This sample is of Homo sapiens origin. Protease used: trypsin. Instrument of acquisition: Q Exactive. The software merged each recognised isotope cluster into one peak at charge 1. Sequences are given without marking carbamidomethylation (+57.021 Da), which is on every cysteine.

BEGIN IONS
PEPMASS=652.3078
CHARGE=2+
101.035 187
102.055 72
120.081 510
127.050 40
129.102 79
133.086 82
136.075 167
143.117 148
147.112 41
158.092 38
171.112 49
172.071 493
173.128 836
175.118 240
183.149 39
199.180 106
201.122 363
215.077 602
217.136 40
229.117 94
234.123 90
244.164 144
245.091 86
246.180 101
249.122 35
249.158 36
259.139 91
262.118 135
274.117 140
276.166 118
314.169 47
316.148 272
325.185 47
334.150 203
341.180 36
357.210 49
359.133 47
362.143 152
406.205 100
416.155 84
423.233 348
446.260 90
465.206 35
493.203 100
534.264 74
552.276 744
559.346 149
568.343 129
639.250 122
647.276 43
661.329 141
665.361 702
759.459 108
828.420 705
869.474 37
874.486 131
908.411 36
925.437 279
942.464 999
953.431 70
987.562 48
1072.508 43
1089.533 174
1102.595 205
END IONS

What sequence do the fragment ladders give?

Precursor m/z 652.3078 at 2+ works out to 1302.601 Da neutral mass.

Reading the y ions from the C-terminus, with water plus a proton (19.018) as the start:
y1 175.118: +156.100 = R
y2 276.166: +101.048 = T
y3 423.233: +147.067 = F
y4 552.276: +129.043 = E
y5 665.361: +113.085 = L/I
y6 828.420: +163.059 = Y
y7 942.464: +114.044 = N
y8 1089.533: +147.069 = F
Delta mass, final y ion to intact peptide (MH+): 214.08 = an open gap

In the b series, reading runs from the N-terminus and begins at a proton (1.007):
b1 101.035: +100.028 = G with the terminal +43.01
b2 215.077: +114.042 = N
b3 362.143: +147.066 = F
b5 639.250: +277.107 = perhaps N + Y (order unknown)

Matched to (carb)-GNFNYIEFTR, 1302.599 Da calc. The masses do not tell L from I, so that choice is not read from the ladders.

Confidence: 0.90
Fragment annotation:
m/z 101.035: b1
m/z 102.055: imm(E)
m/z 120.081: imm(F)
m/z 136.075: imm(Y)
m/z 158.092: y1-NH3
m/z 175.118: y1
m/z 215.077: b2
m/z 234.123: int(NF-CO)
m/z 249.122: int(FT)
m/z 259.139: y2-NH3
m/z 262.118: int(NF)
m/z 276.166: y2
m/z 334.150: a3
m/z 362.143: b3
m/z 406.205: y3-NH3
m/z 423.233: y3
m/z 534.264: y4-H2O
m/z 552.276: y4
m/z 639.250: b5
m/z 665.361: y5
m/z 828.420: y6
m/z 925.437: y7-NH3
m/z 942.464: y7
m/z 1072.508: y8-NH3
m/z 1089.533: y8